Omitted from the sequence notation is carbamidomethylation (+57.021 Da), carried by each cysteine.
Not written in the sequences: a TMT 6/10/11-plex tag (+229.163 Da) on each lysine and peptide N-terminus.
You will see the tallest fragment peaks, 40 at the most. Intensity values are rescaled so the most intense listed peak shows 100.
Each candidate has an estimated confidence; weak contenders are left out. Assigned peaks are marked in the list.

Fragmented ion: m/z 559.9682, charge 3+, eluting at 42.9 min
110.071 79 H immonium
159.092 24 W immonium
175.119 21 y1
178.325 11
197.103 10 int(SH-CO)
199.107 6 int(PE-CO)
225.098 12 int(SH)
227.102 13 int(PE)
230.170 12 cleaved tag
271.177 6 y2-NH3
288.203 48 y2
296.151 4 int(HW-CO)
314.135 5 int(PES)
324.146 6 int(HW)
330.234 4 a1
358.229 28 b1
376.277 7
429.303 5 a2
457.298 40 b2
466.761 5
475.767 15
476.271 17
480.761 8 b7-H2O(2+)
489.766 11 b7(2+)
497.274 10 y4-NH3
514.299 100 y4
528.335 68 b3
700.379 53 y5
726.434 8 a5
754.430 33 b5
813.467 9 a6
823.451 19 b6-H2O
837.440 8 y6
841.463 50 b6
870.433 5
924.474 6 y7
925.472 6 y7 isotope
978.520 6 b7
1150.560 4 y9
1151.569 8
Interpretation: QVAPESHWPELR
P(correct): 0.99
Elemental formula: C73[13C]4H117N20[15N]O21; Taxon: Homo sapiens; Order not fixed by the main ion series: P4-E5, P9-E10

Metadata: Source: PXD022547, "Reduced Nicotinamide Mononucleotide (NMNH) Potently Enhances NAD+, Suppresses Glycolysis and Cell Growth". The material is from Homo sapiens. Experimental condition: material: cultured cells. The protease here was trypsin. The instrument was Orbitrap Fusion Lumos, and the fragmentation method was HCD.